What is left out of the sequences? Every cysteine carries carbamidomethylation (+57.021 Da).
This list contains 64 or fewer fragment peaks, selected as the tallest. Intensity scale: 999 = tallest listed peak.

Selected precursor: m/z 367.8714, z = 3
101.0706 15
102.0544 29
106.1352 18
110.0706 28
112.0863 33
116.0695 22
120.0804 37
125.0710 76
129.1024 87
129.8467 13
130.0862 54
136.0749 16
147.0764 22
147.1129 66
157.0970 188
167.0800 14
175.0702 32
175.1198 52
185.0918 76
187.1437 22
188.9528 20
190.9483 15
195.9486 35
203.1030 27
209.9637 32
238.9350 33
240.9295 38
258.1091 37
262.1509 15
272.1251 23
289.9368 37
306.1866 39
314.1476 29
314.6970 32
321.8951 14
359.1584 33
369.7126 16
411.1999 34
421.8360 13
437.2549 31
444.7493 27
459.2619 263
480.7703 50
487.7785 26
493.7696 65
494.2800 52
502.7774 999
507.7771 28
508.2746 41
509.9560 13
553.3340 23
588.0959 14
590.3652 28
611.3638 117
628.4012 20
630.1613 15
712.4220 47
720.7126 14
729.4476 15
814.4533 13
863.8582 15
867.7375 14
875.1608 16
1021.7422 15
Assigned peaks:
y1	175.1198
y2	262.1509
y5	628.4012
y5²⁺	314.6970
y6	729.4476
y8²⁺	459.2619
y9²⁺	502.7774
b2	185.0918
b3	272.1251
y5-NH3	611.3638
y5-NH3²⁺	306.1866
y6-NH3	712.4220
y9-H2O²⁺	493.7696
b2-H2O	167.0800
a2	157.0970
SS-CO internal	147.0764
SS internal	175.0702
TT internal	203.1030
immonium R-NH3	112.0863
Call: PSSTTPRLSR
Match confidence: 99%
Modified residues: none; Elemental formula: C45H80N16O16; Monoisotopic mass: 1100.5938 Da; Mass error: -1.3 ppm; Explained intensity: 61%; Bond coverage: 7 of 9; Protein: Microtubule-associated protein 4 (MAP4, P27816); Organism: Homo sapiens; Observed mass: 1100.592 Da

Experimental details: The sample originates from Homo sapiens. Protease used: trypsin. Peptide fragmentation: HCD.